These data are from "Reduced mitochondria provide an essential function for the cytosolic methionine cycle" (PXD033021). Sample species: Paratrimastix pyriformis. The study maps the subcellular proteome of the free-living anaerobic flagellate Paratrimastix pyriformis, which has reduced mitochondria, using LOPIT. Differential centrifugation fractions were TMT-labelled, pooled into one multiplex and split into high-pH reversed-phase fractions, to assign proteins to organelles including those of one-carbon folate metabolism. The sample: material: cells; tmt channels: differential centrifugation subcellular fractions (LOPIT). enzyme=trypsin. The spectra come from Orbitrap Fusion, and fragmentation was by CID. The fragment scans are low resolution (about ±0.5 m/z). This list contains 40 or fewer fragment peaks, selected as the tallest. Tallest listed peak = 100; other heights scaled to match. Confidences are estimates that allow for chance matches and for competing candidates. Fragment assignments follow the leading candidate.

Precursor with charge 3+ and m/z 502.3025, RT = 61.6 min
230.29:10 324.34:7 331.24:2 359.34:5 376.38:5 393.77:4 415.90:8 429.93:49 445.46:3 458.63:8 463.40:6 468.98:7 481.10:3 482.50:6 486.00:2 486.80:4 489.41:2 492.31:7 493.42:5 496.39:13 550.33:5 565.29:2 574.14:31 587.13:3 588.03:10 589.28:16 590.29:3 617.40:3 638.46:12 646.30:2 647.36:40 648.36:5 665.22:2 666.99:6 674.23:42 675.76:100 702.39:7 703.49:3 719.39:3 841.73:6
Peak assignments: 376.38 is y1, 463.40 is y2, 550.33 is y3, 647.36 is y4, 324.34 is y4(2+), 574.14 is y8(2+), 589.28 is b3, 702.39 is b4, 429.93 is b5(2+), 331.24 is a1, 458.63 is y6(2+) or b2, 496.39 is precursor-H2O(3+), 590.29 is b3+i, 648.36 is y4+i, 703.49 is b4+i
Call: (tmt)-Q(deam)VMIRPSSK(tmt) - very strong, 99%
Molecular formula: C60[13C]8H119N15[15N]2O18S
Intensity explained: 44%
Bond coverage: 7 of 8
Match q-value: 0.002
Taxon: Paratrimastix pyriformis
Precursor neutral mass: 1503.886 Da